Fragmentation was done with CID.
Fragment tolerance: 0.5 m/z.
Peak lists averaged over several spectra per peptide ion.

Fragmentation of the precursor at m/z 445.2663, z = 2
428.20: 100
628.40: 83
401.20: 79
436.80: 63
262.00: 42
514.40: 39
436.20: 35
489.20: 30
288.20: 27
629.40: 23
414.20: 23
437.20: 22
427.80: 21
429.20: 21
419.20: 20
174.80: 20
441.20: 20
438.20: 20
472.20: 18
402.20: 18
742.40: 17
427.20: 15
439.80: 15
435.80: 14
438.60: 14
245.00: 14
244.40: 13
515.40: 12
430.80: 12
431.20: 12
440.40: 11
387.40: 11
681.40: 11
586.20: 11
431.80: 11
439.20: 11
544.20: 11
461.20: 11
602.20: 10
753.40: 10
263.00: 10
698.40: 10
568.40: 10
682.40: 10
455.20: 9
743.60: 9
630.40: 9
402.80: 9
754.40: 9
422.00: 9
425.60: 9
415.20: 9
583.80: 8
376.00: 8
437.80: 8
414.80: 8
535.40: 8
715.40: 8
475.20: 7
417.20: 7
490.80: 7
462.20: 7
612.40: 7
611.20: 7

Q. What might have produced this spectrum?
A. FNNLLLR (confident, 99%)

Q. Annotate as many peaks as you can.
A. 245.00 b2-NH3 | 262.00 b2 | 288.20 y2 | 376.00 b3 | 401.20 y3 | 402.20 y3 M+1 | 436.20 precursor-H2O^2+ | 472.20 b4-NH3 | 489.20 b4 | 514.40 y4 | 515.40 y4 M+1 | 602.20 b5 | 628.40 y5 | 629.40 y5 M+1 | 715.40 b6 | 742.40 y6 | 743.60 y6 M+1

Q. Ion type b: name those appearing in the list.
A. b2, b3, b4, b5 and b6.

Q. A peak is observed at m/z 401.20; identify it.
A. The peak at m/z 401.20 comes from y3, that is, the last 3 residues (LLR), charge 1+.

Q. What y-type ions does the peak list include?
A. y2, y3, y4, y5 and y6.